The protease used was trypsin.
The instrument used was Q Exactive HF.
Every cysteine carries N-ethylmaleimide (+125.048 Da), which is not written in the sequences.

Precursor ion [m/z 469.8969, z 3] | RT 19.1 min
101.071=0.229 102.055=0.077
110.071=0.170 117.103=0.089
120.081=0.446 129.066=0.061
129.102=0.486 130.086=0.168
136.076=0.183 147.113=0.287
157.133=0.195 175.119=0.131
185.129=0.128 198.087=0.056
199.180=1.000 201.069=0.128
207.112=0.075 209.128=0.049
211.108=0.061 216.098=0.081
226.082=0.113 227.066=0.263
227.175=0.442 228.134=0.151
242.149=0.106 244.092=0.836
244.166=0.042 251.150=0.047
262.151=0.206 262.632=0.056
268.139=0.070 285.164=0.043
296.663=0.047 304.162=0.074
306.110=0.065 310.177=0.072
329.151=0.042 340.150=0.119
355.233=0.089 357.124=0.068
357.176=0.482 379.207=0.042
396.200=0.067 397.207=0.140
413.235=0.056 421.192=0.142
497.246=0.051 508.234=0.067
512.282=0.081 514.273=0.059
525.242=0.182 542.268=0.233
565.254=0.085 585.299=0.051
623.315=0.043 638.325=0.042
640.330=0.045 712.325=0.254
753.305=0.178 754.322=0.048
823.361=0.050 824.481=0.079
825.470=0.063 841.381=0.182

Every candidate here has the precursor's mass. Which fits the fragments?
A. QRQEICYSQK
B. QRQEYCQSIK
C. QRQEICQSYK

C, sequence QRQEICQSYK. b and y ions matched: 4 for A, 4 for B and 6 for C.

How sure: fairly confident
Labelled peaks:
101.071: a_1
102.055: immonium E
129.102: y_1-H2O
130.086: y_1-NH3
136.076: immonium Y
147.113: y_1
207.112: b_3++
262.632: b_4-H2O++
268.139: b_2-NH3
285.164: b_2
310.177: y_2
396.200: b_3-NH3
397.207: y_3
508.234: y_4-NH3
514.273: a_4
525.242: b_4-NH3
542.268: b_4
638.325: b_5-NH3